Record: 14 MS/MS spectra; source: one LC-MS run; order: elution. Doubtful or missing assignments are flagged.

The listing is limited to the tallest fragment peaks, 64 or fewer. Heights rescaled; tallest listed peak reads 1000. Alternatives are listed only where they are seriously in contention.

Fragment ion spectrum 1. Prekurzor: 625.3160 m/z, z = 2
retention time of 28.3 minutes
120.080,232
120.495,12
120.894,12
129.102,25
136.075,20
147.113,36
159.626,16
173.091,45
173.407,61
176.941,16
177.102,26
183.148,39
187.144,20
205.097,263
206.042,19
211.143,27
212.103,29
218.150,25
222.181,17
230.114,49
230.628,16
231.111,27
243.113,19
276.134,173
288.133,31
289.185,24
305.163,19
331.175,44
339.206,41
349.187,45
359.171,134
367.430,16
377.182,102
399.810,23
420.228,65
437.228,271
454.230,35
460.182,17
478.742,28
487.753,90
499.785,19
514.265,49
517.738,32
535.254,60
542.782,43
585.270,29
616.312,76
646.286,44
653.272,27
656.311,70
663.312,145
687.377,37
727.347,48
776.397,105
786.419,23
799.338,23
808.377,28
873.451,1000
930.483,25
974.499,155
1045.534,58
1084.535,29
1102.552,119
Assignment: FGATPIQN[Deamidated]MAAK (high)
Explained intensity: 84%
Bonds covered: 11 of 11
From protein: Penicillin-binding protein PbpB (pbpB1, A0A0D8FXR8)
Residues: 417-428
Species: Ferrimicrobium acidiphilum
Order taken from the database: none
Marked peaks: [(120.08, "imm F"), (129.10, "y1-H2O"), (147.11, "y1"), (173.09, "int AT"), (177.10, "a2"), (183.15, "int PI-CO"), (205.10, "b2"), (211.14, "int PI"), (212.10, "int GAT-H2O"), (218.15, "y2"), (230.11, "int GAT"), (276.13, "b3"), (289.19, "y3"), (349.19, "a4"), (359.17, "b4-H2O"), (377.18, "b4"), (420.23, "y4"), (437.23, "y8^2"), (454.23, "int PIQN[Deamidated]"), (478.74, "y9-H2O^2"), (487.75, "y9^2"), (514.27, "y10-H2O^2"), (535.25, "y5"), (542.78, "y11-H2O^2"), (585.27, "int PIQN[Deamidated]M"), (616.31, "precursor-H2O^2"), (646.29, "y6-NH3"), (656.31, "int PIQN[Deamidated]MA"), (663.31, "y6"), (776.40, "y7"), (873.45, "y8"), (974.50, "y9"), (1045.53, "y10"), (1084.54, "y11-H2O"), (1102.55, "y11")]

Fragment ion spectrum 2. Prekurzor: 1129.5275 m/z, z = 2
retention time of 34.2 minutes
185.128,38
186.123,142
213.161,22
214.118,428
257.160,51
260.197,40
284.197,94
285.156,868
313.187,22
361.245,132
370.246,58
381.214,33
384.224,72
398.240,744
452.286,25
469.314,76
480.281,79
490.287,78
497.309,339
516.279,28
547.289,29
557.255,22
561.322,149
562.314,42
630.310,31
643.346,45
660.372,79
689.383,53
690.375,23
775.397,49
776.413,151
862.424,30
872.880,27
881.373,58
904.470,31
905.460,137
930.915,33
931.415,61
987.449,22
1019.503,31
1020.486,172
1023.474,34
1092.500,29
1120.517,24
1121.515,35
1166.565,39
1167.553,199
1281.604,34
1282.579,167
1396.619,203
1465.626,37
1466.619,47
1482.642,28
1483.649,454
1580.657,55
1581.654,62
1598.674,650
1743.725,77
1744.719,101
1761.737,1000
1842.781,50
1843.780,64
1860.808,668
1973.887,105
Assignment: NVAIVYDSNDFDQ[Deamidated]SQAETLK (high)
Explained intensity: 94%
Bonds covered: 17 of 19
From protein: Leucine-specific-binding protein (livK, A0A0D8FQH3)
Residues: 187-206
Species: Ferrimicrobium acidiphilum
Order taken from the database: N1-V2, L19-K20
Marked peaks: [(185.13, "int AI"), (186.12, "a2"), (213.16, "int IV"), (214.12, "b2"), (257.16, "a3"), (260.20, "y2"), (284.20, "int VAI"), (285.16, "b3"), (361.25, "y3"), (370.25, "a4"), (381.21, "b4-NH3"), (398.24, "b4"), (469.31, "a5"), (480.28, "b5-NH3"), (490.29, "y4"), (497.31, "b5"), (561.32, "y5"), (643.35, "b6-NH3"), (660.37, "b6"), (689.38, "y6"), (775.40, "b7"), (776.41, "y7"), (862.42, "b8"), (881.37, "y15^2"), (905.46, "y8"), (930.92, "y16^2"), (931.42, "y16^2+i"), (987.45, "y17^2"), (1020.49, "y9"), (1120.52, "precursor-H2O^2"), (1167.55, "y10"), (1282.58, "y11"), (1396.62, "y12"), (1465.63, "b13-NH3"), (1466.62, "y13-NH3"), (1482.64, "b13"), (1483.65, "y13"), (1580.66, "y14-H2O"), (1581.65, "y14-NH3"), (1598.67, "y14"), (1743.73, "y15-H2O"), (1744.72, "y15-NH3"), (1761.74, "y15"), (1842.78, "y16-H2O"), (1843.78, "y16-NH3"), (1860.81, "y16"), (1973.89, "y17")]

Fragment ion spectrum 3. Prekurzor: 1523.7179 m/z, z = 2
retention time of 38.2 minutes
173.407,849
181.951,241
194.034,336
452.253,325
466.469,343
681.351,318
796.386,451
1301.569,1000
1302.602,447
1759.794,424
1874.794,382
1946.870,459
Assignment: GLALNLNLQ[Deamidated]YAN[Deamidated]GNTSVTQEM[Oxidation]DAYASAAK (very low); GLALNLN[Deamidated]LQYAN[Deamidated]GNTSVTQEM[Oxidation]DAYASAAK (very low); GLALN[Deamidated]LNLQYAN[Deamidated]GNTSVTQEM[Oxidation]DAYASAAK (very low)
The site of the modification is ambiguous.
Marked peaks for the first candidate: [(452.25, "b5-NH3"), (681.35, "y7"), (796.39, "y8"), (1301.57, "y12"), (1759.79, "y17"), (1874.79, "y18")]

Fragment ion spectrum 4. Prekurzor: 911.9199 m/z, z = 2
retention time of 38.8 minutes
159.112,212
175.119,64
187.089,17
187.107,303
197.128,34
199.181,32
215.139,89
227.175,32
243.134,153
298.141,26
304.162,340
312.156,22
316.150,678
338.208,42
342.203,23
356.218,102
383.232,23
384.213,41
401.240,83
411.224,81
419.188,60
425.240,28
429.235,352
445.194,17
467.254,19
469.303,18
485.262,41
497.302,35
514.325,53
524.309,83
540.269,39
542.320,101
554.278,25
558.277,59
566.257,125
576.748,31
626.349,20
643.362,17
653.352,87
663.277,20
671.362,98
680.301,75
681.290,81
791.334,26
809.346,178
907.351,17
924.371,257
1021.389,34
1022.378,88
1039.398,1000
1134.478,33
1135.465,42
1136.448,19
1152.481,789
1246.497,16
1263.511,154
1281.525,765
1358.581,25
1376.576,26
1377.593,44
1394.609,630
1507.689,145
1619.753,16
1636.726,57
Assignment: SVEILELN[Deamidated]DQ[Deamidated]NFDER (medium); SVEILELN[Deamidated]DQN[Deamidated]FDER (very low)
The site of the modification is ambiguous.
From protein: Thioredoxin (trxA2, A0A0D8FT52)
Residues: 2-16
Species: Ferrimicrobium acidiphilum
Marked peaks for the first candidate: [(159.11, "a2"), (175.12, "y1"), (187.11, "b2"), (199.18, "int IL-CO"), (215.14, "int EI-CO"), (227.18, "int IL"), (243.13, "int EI"), (298.14, "b3-H2O"), (304.16, "y2"), (316.15, "b3"), (338.21, "int EIL-H2O"), (342.20, "int VEI"), (356.22, "int EIL"), (401.24, "a4"), (411.22, "b4-H2O"), (419.19, "y3"), (429.24, "b4"), (469.30, "int ILEL"), (485.26, "int EILE"), (514.33, "a5"), (524.31, "b5-H2O"), (542.32, "b5"), (566.26, "y4"), (576.75, "y9^2"), (643.36, "a6"), (653.35, "b6-H2O"), (663.28, "y5-NH3"), (671.36, "b6"), (680.30, "y5"), (791.33, "y6-H2O"), (809.35, "y6"), (907.35, "y7-NH3"), (924.37, "y7"), (1021.39, "y8-H2O"), (1022.38, "y8-NH3"), (1039.40, "y8"), (1134.48, "y9-H2O"), (1135.47, "y9-NH3"), (1152.48, "y9"), (1263.51, "y10-H2O"), (1281.53, "y10"), (1377.59, "y11-NH3"), (1394.61, "y11"), (1507.69, "y12"), (1636.73, "y13")]

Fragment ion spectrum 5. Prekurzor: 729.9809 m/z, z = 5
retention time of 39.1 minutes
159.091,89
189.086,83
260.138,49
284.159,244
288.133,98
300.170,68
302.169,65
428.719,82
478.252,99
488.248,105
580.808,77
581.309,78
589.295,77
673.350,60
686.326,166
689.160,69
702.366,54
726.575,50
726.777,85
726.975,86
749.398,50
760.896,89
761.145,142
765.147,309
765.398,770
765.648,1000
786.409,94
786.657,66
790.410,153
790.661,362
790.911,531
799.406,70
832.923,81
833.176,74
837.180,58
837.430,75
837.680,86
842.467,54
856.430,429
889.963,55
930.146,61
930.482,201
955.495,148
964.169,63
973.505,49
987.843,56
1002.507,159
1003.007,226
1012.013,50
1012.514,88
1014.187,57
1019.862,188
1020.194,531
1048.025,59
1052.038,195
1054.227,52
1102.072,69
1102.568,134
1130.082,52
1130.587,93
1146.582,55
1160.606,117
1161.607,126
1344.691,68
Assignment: STIWTPATPLHYALATGGLREQ[Deamidated]PEVVGITM[Oxidation]GPHK (medium)
Marked peaks: [(159.09, "imm W"), (189.09, "b2"), (284.16, "b3-H2O"), (302.17, "b3"), (428.72, "y8^2"), (478.25, "y9^2"), (488.25, "b4"), (589.30, "b5"), (686.33, "y6"), (726.58, "precursor-NH3^5"), (726.78, "precursor-NH3^5+i"), (726.98, "precursor-NH3^5+2i"), (799.41, "y7"), (856.43, "y8"), (930.15, "y26^3"), (1003.01, "y19-H2O^2"), (1012.01, "y19^2"), (1012.51, "y19^2+i"), (1019.86, "y29^3"), (1020.19, "y29^3+i"), (1130.59, "y22-H2O^2")]

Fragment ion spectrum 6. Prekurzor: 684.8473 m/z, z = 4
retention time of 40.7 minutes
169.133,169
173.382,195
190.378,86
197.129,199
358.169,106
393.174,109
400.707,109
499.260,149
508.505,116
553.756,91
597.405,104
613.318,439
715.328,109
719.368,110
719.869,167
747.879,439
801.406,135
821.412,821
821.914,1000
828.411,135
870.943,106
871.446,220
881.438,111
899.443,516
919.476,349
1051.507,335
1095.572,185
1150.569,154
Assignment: FLHDW[Oxidation]LAPVFGSSLVSYHLSSTEK (very low); FLH[Oxidation]DWLAPVFGSSLVSYHLSSTEK (very low)
The site of the modification is ambiguous.
Marked peaks for the first candidate: [(169.13, "int PV-CO"), (197.13, "int PV"), (358.17, "b5^2"), (613.32, "y17^3"), (715.33, "b5"), (719.37, "y13^2"), (719.87, "y13^2+i"), (747.88, "y14^2"), (801.41, "y7"), (821.41, "y15^2"), (821.91, "y15^2+i"), (828.41, "b6"), (870.94, "y16^2"), (871.45, "a7"), (881.44, "b7-H2O"), (899.44, "b7"), (919.48, "y17^2"), (1051.51, "y9"), (1095.57, "b9"), (1150.57, "y10")]

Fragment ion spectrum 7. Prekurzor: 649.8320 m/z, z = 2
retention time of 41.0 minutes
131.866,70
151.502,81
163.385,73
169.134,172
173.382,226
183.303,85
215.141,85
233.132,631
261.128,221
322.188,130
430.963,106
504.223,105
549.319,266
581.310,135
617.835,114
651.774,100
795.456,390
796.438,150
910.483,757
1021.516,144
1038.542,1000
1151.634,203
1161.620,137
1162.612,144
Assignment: M[Oxidation]LQN[Deamidated]FVNIFR (high)
Explained intensity: 72%
Bonds covered: 6 of 9
From protein: Protein translocase subunit SecY (secY, A0A0D8FYR4)
Residues: 1-10
Species: Ferrimicrobium acidiphilum
Order taken from the database: F5-V6, N7-I8, F9-R10
Marked peaks: [(233.13, "a2"), (261.13, "b2"), (322.19, "y2"), (504.22, "b4"), (549.32, "y4"), (617.84, "precursor-CH4SO^2"), (795.46, "y6"), (910.48, "y7"), (1021.52, "y8-NH3"), (1038.54, "y8"), (1151.63, "y9")]

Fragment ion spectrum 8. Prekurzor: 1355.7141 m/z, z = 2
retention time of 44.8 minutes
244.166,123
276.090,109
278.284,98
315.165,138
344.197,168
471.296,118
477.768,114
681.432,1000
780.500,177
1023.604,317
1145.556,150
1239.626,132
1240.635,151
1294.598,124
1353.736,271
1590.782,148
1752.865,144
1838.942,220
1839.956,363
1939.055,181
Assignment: TLAGSPFVVSNANVNTN[Deamidated]GWVPINLPK (medium); TLAGSPFVVSNANVN[Deamidated]TNGWVPINLPK (very low)
From protein: Bacterial membrane protein YfhO (FEAC_03120, A0A0D8FXK0)
Residues: 668-693
Species: Ferrimicrobium acidiphilum
Marked peaks for the first candidate: [(244.17, "y2"), (315.17, "int VNT"), (344.20, "int PFV"), (471.30, "y4"), (681.43, "y6"), (780.50, "y7"), (1023.60, "y9"), (1240.64, "b13-H2O"), (1353.74, "y12"), (1838.94, "y17"), (1839.96, "y17+i")]

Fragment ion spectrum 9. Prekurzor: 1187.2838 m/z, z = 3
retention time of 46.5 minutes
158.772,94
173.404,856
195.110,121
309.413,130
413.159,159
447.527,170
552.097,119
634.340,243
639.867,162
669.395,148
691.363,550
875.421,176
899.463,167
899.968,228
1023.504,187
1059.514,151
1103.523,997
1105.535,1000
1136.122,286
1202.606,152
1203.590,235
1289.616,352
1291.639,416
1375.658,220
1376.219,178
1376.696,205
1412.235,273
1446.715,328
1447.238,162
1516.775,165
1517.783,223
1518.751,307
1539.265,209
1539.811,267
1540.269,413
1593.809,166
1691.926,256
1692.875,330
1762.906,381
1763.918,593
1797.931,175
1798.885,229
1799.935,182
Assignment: no peptide assigned

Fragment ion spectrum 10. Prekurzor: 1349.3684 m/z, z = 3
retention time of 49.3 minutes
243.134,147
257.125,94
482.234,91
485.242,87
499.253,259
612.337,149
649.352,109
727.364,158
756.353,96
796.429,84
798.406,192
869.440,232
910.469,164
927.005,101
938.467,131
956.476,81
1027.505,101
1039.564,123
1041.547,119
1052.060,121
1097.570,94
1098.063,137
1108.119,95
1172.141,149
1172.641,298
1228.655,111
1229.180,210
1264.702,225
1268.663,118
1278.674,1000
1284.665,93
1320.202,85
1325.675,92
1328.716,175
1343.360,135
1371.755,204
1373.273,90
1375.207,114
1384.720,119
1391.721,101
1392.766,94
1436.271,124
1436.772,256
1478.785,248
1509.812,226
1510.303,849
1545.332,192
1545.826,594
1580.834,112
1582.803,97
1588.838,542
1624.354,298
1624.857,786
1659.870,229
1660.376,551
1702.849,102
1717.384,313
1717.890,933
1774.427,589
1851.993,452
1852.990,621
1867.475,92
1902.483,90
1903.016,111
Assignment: LEAGQLDAASAFESQAIQ[Deamidated]LHLPYISLPASINFGSSSLAK (medium)
Marked peaks: [(243.13, "b2"), (257.13, "int AGQ"), (482.23, "b5-NH3"), (499.25, "b5"), (612.34, "b6"), (649.35, "y7"), (727.36, "b7"), (796.43, "y8"), (798.41, "b8"), (869.44, "b9"), (910.47, "y9"), (938.47, "b10-H2O"), (956.48, "b10"), (1027.51, "b11"), (1098.06, "b21^2"), (1108.12, "y21^2"), (1172.64, "y22^2"), (1229.18, "y23^2"), (1264.70, "y24^2"), (1268.66, "y37^3"), (1278.67, "y13"), (1284.67, "b24^2"), (1320.20, "y25-NH3^2"), (1328.72, "y25^2"), (1343.36, "precursor-H2O^3"), (1384.72, "b26^2"), (1436.77, "y27^2"), (1478.79, "y15"), (1510.30, "y28^2"), (1545.83, "y29^2"), (1580.83, "y30-NH3^2"), (1624.86, "y31^2"), (1660.38, "y32^2"), (1702.85, "b17"), (1717.89, "y33^2"), (1774.43, "y34^2"), (1851.99, "y18"), (1852.99, "y18+i"), (1902.48, "y37^2")]

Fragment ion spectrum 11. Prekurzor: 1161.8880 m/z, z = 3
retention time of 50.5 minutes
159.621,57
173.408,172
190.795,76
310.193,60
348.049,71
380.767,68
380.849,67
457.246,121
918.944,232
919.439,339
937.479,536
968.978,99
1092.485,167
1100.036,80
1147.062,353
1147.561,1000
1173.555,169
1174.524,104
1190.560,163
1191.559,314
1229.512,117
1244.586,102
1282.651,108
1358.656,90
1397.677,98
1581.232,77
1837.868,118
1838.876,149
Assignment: EN[Deamidated]DLLN[Deamidated]LYDVPPYVPNTQDSGSIPFVDFANK (very low); EN[Deamidated]DLLNLYDVPPYVPNTQ[Deamidated]DSGSIPFVDFANK (very low); ENDLLN[Deamidated]LYDVPPYVPNTQ[Deamidated]DSGSIPFVDFANK (very low); EN[Deamidated]DLLNLYDVPPYVPN[Deamidated]TQDSGSIPFVDFANK (very low)
The site of the modification is ambiguous.
Marked peaks for the first candidate: [(457.25, "int VPPY"), (918.94, "y17^2"), (919.44, "y17^2+i"), (937.48, "y8"), (1092.49, "b9"), (1147.06, "y21^2"), (1174.52, "b10-NH3")]

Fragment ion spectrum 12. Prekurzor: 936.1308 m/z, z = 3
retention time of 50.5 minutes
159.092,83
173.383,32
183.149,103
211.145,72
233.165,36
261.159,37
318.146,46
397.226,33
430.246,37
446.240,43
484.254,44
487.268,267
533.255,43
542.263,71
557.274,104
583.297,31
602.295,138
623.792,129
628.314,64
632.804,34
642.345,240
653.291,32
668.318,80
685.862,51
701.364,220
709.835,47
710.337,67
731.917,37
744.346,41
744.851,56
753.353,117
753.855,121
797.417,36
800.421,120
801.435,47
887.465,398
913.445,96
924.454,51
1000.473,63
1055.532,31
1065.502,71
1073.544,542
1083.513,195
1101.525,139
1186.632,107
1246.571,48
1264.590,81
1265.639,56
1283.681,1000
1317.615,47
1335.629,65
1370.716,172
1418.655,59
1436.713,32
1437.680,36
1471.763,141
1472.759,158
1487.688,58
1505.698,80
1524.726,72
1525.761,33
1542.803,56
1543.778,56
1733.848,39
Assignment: FLNAQ[Ammonia-loss]AGDLSTYATSPIWSVVDGPWK (medium); FLN[Ammonia-loss]AQAGDLSTYATSPIWSVVDGPWK (very low)
The site of the modification is ambiguous.
Marked peaks for the first candidate: [(159.09, "imm W"), (183.15, "int PI-CO"), (211.15, "int PI"), (233.17, "a2"), (261.16, "b2"), (397.23, "int PIW"), (430.25, "y3"), (446.24, "b4"), (484.25, "int SPIW"), (487.27, "y4"), (557.27, "b5"), (602.30, "y5"), (628.31, "b6"), (642.35, "y11^2"), (685.86, "y12^2"), (701.36, "y6"), (887.47, "y8"), (913.45, "b9"), (1000.47, "b10"), (1055.53, "y9-H2O"), (1073.54, "y9"), (1083.51, "b11-H2O"), (1101.53, "b11"), (1186.63, "y10"), (1246.57, "b12-H2O"), (1264.59, "b12"), (1283.68, "y11"), (1317.62, "b13-H2O"), (1335.63, "b13"), (1370.72, "y12"), (1418.66, "b14-H2O"), (1471.76, "y13"), (1472.76, "y13+i"), (1505.70, "b15-H2O"), (1525.76, "y14-NH3"), (1542.80, "y14"), (1733.85, "b17")]

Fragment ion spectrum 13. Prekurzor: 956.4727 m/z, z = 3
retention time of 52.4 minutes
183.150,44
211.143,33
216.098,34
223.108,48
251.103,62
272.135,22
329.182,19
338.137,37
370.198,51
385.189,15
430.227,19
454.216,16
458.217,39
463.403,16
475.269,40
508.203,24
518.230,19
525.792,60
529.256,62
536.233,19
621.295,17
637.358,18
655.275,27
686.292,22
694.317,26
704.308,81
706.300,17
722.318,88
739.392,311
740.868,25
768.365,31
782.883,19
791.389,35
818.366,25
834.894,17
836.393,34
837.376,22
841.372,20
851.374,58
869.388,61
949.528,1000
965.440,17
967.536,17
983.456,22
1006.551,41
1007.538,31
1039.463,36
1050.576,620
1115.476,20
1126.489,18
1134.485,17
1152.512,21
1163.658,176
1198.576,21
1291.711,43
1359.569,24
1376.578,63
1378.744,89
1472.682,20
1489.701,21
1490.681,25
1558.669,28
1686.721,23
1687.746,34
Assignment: SYSPTWFTYNELSQITPLPIAWD[Dehydrated]R (fairly high)
Explained intensity: 84%
Bonds covered: 15 of 23
From protein: Periplasmic oligopeptide-binding protein (oppA, A0A0D8FXN5)
Residues: 191-214
Species: Ferrimicrobium acidiphilum
Order taken from the database: S1-Y2, P4-T5, T8-E11, P17-L18, P19-I20, D23-R24
Marked peaks: [(183.15, "int PL-CO"), (211.14, "int PL"), (216.10, "int SQ"), (223.11, "a2"), (251.10, "b2"), (272.14, "y2"), (329.18, "int LSQ"), (338.14, "b3"), (370.20, "y6^2"), (385.19, "int PTW"), (430.23, "int SQIT"), (458.22, "y3"), (475.27, "y8^2"), (508.20, "int TYNE"), (518.23, "b5-H2O"), (525.79, "y9^2"), (529.26, "y4"), (536.23, "b5"), (637.36, "y11-H2O^2"), (694.32, "a6"), (704.31, "b6-H2O"), (722.32, "b6"), (739.39, "y6"), (851.37, "b7-H2O"), (869.39, "b7"), (949.53, "y8"), (1050.58, "y9"), (1115.48, "b9-H2O"), (1163.66, "y10"), (1291.71, "y11"), (1359.57, "b11-NH3"), (1376.58, "b11"), (1378.74, "y12"), (1558.67, "b13-H2O"), (1686.72, "b14-H2O"), (1687.75, "b14-NH3")]

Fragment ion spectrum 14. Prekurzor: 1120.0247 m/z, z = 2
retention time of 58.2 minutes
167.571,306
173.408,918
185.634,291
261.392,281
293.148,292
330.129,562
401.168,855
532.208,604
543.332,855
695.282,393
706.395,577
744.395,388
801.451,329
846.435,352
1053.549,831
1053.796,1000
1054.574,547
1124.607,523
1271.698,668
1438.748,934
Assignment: [Formyl]-SDVAMYDSAFAALYYPWIK (low)
Marked peaks: [(330.13, "b3"), (401.17, "b4"), (532.21, "b5"), (543.33, "y4"), (695.28, "b6"), (706.40, "y5"), (1124.61, "y9"), (1271.70, "y10")]

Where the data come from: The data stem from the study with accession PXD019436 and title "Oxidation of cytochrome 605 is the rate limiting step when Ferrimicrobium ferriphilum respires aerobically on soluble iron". The sample material stems from Ferrimicrobium acidiphilum DSM 19497. Experimental condition: strain: DSM 19497; material: cells. The protease here was trypsin. Fragmentation: HCD; instrument: Orbitrap Fusion.